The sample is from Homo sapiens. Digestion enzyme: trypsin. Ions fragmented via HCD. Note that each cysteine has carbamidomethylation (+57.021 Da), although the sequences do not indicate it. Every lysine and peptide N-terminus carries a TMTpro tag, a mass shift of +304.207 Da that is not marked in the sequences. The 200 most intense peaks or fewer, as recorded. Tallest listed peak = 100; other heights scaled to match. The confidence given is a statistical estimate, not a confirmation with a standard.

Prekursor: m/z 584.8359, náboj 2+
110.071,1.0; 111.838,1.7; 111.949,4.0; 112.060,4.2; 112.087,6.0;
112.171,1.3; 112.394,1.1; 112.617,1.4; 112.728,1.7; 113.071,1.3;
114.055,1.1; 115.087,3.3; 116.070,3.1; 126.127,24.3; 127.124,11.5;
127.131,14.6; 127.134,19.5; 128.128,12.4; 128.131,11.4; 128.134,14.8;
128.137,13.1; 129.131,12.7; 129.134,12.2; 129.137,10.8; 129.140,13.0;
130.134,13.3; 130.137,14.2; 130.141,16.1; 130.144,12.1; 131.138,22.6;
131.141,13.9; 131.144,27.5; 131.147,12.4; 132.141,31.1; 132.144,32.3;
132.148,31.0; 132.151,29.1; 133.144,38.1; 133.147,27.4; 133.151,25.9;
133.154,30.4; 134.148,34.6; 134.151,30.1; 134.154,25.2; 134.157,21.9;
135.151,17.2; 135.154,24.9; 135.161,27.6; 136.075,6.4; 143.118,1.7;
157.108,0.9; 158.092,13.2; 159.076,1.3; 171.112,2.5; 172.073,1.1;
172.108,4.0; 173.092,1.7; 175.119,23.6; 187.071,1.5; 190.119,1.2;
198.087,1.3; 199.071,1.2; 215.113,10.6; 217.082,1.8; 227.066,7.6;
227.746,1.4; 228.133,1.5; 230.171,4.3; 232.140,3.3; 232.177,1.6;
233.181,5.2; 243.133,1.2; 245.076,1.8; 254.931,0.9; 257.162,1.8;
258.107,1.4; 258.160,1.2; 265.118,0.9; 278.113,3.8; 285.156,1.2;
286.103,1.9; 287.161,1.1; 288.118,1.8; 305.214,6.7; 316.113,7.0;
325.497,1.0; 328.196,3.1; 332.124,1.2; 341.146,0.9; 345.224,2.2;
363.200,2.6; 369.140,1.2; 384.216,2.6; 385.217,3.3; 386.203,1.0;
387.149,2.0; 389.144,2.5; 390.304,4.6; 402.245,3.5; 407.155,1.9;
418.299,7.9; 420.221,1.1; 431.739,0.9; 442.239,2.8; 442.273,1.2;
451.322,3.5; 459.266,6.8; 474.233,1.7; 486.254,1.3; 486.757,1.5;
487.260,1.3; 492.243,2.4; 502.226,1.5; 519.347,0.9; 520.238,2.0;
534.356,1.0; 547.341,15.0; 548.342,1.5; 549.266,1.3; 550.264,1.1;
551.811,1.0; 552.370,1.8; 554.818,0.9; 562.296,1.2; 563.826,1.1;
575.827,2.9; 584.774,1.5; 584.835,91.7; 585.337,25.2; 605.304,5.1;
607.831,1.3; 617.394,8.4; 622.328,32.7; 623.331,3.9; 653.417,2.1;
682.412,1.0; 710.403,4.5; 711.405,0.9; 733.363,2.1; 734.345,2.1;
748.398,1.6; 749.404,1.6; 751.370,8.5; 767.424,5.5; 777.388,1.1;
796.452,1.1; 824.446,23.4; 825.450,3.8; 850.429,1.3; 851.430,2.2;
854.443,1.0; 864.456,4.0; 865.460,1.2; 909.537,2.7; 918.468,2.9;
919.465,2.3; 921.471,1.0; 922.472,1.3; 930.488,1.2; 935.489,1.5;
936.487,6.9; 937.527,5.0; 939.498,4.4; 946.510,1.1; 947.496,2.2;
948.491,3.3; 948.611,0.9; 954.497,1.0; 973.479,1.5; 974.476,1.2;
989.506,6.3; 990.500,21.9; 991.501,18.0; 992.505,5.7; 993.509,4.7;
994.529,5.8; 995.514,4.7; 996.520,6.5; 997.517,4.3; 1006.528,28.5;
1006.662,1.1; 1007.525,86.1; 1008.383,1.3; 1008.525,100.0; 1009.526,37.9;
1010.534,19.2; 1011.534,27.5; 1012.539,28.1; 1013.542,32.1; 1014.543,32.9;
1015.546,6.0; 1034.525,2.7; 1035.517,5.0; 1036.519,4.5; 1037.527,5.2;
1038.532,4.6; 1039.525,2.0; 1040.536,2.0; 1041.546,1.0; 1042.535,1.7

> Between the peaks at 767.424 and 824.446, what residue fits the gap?
That is a gap of 57.022, so it matches glycine (G) (residue mass 57.021).

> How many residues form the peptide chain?
Peptide length = 8 residues.

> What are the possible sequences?
* LEYGGLGR - 99%

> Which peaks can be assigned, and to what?
imm. R-NH3 (112.087); reporter ion (126.127); reporter ion (127.124); reporter ion (127.131); reporter ion (127.134); reporter ion (128.128); reporter ion (128.131); reporter ion (128.134); reporter ion (128.137); reporter ion (129.131); reporter ion (129.134); reporter ion (129.137); reporter ion (129.140); reporter ion (130.134); reporter ion (130.137); reporter ion (130.141); reporter ion (130.144); reporter ion (131.138); reporter ion (131.141); reporter ion (131.144); reporter ion (131.147); reporter ion (132.141); reporter ion (132.144); reporter ion (132.148); reporter ion (132.151); reporter ion (133.144); reporter ion (133.147); reporter ion (133.151); reporter ion (133.154); reporter ion (134.148); reporter ion (134.151); reporter ion (134.154); reporter ion (134.157); reporter ion (135.151); reporter ion (135.154); reporter ion (135.161); imm. Y (136.075); y1-H2O (157.108); y1-NH3 (158.092); y1 (175.119); y2-NH3 (215.113); int GGL (228.133); y2 (232.140); int YGG (278.113); int GGLG (285.156); cleaved tag (305.214); y3-NH3 (328.196); y3 (345.224); y4-NH3 (385.217); a1 (390.304); y4 (402.245); int EYGG (407.155); b1 (418.299); y5-NH3 (442.239); y5 (459.266); a2 (519.347); b2 (547.341); b2 iso1 (548.342); p-H2O++ (575.827); p++ (584.835); p++ iso1 (585.337); y6-NH3 (605.304); y6 (622.328); y6 iso1 (623.331); a3 (682.412); b3 (710.403); b3 iso1 (711.405); y7-H2O (733.363); y7-NH3 (734.345); y7 (751.370); b4 (767.424); a5 (796.452); b5 (824.446); b5 iso1 (825.450); a6 (909.537); b6 (937.527)

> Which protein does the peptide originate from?
Carboxymethylenebutenolidase homolog (CMBL, Q96DG6), residues 16 to 23.

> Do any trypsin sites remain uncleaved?
No, none.